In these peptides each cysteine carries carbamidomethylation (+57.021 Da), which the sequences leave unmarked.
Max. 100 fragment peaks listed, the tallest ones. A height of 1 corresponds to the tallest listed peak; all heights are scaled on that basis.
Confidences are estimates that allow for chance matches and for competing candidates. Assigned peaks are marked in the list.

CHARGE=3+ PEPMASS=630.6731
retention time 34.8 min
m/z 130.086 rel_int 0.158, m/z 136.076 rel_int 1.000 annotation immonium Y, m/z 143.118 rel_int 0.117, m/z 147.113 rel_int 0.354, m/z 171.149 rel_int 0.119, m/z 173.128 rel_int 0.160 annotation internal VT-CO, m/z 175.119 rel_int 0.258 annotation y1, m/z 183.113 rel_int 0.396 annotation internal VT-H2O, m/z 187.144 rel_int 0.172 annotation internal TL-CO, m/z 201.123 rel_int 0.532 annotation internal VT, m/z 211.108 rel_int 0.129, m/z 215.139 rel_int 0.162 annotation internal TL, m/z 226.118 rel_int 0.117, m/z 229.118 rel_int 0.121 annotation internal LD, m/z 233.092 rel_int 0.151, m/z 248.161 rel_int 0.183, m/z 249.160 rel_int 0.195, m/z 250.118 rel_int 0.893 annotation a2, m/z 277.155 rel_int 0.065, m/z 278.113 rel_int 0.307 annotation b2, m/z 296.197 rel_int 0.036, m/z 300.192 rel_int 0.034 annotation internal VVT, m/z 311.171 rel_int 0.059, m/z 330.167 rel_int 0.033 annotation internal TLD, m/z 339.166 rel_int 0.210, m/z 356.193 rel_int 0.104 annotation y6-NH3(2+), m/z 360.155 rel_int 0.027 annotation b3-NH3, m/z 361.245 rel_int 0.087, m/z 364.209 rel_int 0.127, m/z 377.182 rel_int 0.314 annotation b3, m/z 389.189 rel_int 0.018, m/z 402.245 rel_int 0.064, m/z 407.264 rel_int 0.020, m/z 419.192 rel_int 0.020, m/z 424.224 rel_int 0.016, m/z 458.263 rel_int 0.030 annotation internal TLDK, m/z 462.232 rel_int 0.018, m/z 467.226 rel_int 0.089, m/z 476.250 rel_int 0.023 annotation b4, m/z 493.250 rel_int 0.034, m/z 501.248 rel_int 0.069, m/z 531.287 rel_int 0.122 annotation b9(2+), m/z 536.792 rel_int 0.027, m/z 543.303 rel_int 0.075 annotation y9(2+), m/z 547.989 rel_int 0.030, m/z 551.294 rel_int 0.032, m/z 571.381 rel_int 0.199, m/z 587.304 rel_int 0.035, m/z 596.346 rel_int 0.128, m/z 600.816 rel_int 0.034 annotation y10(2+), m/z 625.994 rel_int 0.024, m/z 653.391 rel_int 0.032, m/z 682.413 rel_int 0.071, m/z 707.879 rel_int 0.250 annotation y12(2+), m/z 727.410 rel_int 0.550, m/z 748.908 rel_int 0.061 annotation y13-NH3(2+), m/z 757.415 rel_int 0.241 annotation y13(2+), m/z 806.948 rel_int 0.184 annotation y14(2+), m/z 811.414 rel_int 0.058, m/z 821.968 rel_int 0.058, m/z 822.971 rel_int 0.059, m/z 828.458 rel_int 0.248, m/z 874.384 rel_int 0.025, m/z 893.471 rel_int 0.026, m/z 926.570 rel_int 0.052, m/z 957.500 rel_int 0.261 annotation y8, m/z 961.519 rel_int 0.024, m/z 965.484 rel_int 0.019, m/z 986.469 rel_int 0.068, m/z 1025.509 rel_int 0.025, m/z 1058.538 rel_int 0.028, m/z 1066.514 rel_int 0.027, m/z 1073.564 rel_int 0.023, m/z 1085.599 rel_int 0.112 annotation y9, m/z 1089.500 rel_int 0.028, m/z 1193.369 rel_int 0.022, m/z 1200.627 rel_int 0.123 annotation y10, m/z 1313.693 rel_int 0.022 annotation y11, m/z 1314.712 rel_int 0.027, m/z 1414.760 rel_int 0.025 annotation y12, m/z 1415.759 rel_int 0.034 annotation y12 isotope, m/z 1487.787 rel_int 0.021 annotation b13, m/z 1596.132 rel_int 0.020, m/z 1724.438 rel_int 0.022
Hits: {"NYVVTLDKQTPVEEVR": "confident"}
Observed mass: 1888.997 Da

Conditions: Digestion was done with trypsin. The instrument used was Q Exactive HF.